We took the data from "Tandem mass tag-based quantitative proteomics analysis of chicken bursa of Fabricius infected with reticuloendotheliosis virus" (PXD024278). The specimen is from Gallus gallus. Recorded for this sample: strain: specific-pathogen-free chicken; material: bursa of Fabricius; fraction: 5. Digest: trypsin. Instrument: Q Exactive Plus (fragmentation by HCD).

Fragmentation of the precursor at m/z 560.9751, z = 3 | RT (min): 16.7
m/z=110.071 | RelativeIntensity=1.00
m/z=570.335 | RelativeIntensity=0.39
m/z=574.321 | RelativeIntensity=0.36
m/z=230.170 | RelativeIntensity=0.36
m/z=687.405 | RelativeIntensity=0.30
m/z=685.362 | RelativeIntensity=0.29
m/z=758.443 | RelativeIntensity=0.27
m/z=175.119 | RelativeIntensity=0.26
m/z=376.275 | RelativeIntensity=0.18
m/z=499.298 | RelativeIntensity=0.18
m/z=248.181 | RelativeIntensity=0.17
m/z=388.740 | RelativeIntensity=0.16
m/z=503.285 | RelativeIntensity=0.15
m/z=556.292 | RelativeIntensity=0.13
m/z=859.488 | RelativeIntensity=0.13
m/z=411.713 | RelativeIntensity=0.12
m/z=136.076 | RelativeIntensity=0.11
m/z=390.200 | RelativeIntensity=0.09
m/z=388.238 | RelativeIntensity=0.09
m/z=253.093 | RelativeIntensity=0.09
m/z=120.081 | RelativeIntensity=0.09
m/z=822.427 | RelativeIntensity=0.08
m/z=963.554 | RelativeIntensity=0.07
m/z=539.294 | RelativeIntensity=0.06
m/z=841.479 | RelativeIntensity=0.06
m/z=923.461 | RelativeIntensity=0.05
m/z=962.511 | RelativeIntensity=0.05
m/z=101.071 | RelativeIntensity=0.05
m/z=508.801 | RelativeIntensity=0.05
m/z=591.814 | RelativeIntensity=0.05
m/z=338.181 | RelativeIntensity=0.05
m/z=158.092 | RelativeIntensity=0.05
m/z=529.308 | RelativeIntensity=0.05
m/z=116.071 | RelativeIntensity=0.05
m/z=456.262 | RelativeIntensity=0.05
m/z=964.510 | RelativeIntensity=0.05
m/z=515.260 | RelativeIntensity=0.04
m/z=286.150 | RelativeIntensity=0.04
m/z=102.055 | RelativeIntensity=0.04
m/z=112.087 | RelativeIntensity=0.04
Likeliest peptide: [TMT6plex]-C[Carbamidomethyl]LALATHDAPVQR
Confidence: 99%
Runners-up: -
Mods: a TMT 6/10/11-plex tag on the N-terminus and carbamidomethylation on C1; Mass error: +3.2 ppm; Explained intensity: 77%; Backbone bonds with an ion: 10 of 12; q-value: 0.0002; Protein's organism: Gallus gallus; Observed mass: 1679.903 Da
Matched peaks:
110.071  imm H
570.335  y5
574.321  b3
230.170  tag ion
687.405  b4
685.362  y6
758.443  b5
175.119  y1
499.298  y4
503.285  b2
556.292  b8++
859.488  b6
411.713  y7++
390.200  b1
253.093  int(HD)
822.427  y7
841.479  b6-H2O
923.461  y8
101.071  imm Q
591.814  b9++
158.092  y1-NH3
286.150  y2-NH3
112.087  imm R-NH3